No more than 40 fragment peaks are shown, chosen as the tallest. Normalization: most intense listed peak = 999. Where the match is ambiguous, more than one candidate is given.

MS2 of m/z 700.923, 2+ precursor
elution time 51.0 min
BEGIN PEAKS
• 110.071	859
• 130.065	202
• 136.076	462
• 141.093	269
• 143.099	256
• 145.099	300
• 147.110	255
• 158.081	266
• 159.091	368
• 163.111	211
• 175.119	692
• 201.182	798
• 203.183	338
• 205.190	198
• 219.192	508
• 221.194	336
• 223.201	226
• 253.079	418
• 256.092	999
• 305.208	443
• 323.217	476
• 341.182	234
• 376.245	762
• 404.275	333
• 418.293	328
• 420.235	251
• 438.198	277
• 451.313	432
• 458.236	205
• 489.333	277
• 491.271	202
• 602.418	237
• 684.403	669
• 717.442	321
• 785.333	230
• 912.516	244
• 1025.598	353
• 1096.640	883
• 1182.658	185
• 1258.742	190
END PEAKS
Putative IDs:
- [+304.2054]-AIIDILGPER	very strong, 99%
PTMs: an iTRAQ 8-plex tag on the N-terminus | Intensity explained: 24% | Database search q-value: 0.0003 | Source protein: Translational activator GCN1 (C7M84_016804, A0A423SM26) | Position in protein: 1677-1686 | Taxon: Penaeus vannamei
Explained peaks: 175.119: y1, 376.245: b1, 458.236: y4, 489.333: b2, 602.418: b3, 684.403: y6, 717.442: b4, 912.516: y8, 1025.598: y9

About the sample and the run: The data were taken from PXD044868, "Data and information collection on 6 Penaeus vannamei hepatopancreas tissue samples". The sample under study is from Penaeus vannamei. Experimental condition: material: hepatopancreas; treatment: white spot syndrome virus infection; time: 12 h post infection. The protein sample was treated with trypsin for digestion. Note that the instrument was Q Exactive HF.